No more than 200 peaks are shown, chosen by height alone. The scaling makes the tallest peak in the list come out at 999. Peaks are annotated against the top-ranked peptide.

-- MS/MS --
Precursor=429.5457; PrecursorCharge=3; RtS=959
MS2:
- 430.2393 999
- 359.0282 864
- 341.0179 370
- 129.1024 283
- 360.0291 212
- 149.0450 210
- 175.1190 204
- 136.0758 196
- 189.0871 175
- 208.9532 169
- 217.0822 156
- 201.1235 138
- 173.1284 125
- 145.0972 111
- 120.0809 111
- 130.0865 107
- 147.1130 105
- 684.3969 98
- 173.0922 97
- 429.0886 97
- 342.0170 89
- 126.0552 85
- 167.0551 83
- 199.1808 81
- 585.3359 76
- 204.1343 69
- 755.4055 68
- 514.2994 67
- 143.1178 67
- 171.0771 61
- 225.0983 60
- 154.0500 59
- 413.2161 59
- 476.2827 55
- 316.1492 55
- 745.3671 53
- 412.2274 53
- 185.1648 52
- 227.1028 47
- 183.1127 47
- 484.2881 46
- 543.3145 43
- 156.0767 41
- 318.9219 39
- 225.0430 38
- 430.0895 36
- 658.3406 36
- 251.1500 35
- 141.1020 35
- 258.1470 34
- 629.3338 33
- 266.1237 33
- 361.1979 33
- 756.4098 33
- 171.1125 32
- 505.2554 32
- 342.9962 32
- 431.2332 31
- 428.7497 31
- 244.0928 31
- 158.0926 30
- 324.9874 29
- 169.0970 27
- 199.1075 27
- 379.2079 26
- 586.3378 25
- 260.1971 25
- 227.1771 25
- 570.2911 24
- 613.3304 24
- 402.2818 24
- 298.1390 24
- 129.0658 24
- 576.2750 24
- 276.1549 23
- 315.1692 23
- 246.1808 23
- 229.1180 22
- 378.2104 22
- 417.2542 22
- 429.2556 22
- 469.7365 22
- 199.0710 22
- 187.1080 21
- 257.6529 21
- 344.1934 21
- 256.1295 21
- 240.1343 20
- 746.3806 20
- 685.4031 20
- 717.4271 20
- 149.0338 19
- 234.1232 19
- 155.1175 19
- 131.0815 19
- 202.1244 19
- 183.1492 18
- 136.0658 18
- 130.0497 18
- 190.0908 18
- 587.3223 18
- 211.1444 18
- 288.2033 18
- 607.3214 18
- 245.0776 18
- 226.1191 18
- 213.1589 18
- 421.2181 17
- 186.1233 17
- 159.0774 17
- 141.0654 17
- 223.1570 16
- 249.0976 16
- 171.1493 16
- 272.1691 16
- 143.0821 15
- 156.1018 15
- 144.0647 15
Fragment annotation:
* 147.1130 = y1 +K
* 260.1971 = y2 +L
* 484.2881 = y4 +SH
* 613.3304 = y5 +E
* 755.4055 = y7 +AA
* 378.2104 = y7++
* 217.0822 = b2 +SE
* 129.1024 = y1-H2O
* 130.0865 = y1-NH3
* 199.0710 = b2-H2O
* 189.0871 = a2
* 190.0908 = a2 M+1
* 756.4098 = y7 M+1
First choice: SESEVAAESHLK [0.60]

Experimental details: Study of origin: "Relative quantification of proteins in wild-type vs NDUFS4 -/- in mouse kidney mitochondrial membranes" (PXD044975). The sample originates from Mus musculus. Conditions of this sample: material: kidney mitochondrial membranes; genotype: wild type; health: healthy; time: age 4-5 weeks. The protease used was trypsin. Setup: Q Exactive HF, HCD.